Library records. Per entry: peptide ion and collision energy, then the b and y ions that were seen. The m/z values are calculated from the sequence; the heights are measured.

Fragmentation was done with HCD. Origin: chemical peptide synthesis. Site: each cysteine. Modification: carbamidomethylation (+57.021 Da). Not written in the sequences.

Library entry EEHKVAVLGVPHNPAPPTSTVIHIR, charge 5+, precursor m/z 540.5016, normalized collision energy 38
175.1190/43 [y(1)] 213.1346/11 [y(3) 2+] 259.0925/2 [b(2)] 269.6766/8 [y(4) 2+]
288.2030/18 [y(2)] 341.8697/4 [y(9) 3+] 369.7347/4 [y(6) 2+] 396.1514/17 [b(3)]
397.2138/11 [b(7) 2+] 413.2507/6 [y(7) 2+] 425.2619/55 [y(3)] 453.7558/5 [b(8) 2+]
463.7745/5 [y(8) 2+] 468.2649/4 [y(13) 3+] 470.9211/10 [b(13) 3+] 482.2665/5 [b(9) 2+]
512.3009/39 [y(9) 2+] 524.2463/9 [b(4)] 531.8007/8 [b(10) 2+] 538.3460/66 [y(4)]
559.3020/5 [b(16) 3+] 560.8273/100 [y(10) 2+] 623.3148/14 [b(5)] 637.4144/34 [y(5)]
648.8566/5 [b(12) 2+] 654.3462/16 [b(19) 3+] 694.3519/19 [b(6)] 705.8781/9 [b(13) 2+]
738.4621/23 [y(6)] 789.9230/7 [b(15) 2+] 793.4203/9 [b(7)] 825.4941/50 [y(7)]
838.4493/6 [b(16) 2+] 926.5418/39 [y(8)] 963.5258/5 [b(9)] 1023.5945/51 [y(9)]
1062.5942/10 [b(10)] 1120.6473/18 [y(10)] 1137.6157/19 [b(22) 2+] 1288.7372/3 [y(12)]

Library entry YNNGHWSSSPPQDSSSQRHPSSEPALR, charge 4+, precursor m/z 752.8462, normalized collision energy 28
175.1190/7 [y(1)] 278.1135/5 [b(2)] 428.7298/13 [y(8) 2+] 456.2929/9 [y(4)]
513.5939/6 [y(14) 3+] 586.2368/6 [b(5)] 626.9733/12 [y(17) 3+] 659.3242/100 [y(18) 3+]
672.3675/3 [y(6)] 682.8551/7 [y(12) 2+] 688.3349/9 [y(19) 3+] 717.3455/7 [y(20) 3+]
726.3711/8 [y(13) 2+] 746.3562/10 [y(21) 3+] 759.3995/5 [y(7)] 769.8871/19 [y(14) 2+]
772.3162/7 [b(6)] 808.3827/3 [y(22) 3+] 827.4006/25 [y(15) 2+] 851.6973/2 [b(23) 3+]
854.0690/3 [y(23) 3+] 856.4523/5 [y(8)] 859.3482/4 [b(7)] 891.4299/19 [y(16) 2+]
911.0905/5 [y(25) 3+] 939.9563/66 [y(17) 2+] 949.1047/3 [y(26) 3+] 988.4827/17 [y(18) 2+]
993.5112/2 [y(9)] 1033.4122/24 [b(9)] 1076.9626/6 [b(19) 2+] 1119.0308/3 [y(21) 2+]

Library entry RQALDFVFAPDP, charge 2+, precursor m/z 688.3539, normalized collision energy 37
116.0706/79 [y(1)] 231.0975/43 [y(2)] 328.1503/74 [y(3)] 399.1874/18 [y(4)]
469.2881/4 [b(4)] 584.3151/100 [b(5)] 731.3835/54 [b(6)] 830.4519/80 [b(7)]
977.5203/68 [b(8)] 1048.5575/63 [b(9)] 1260.6372/24 [b(11)]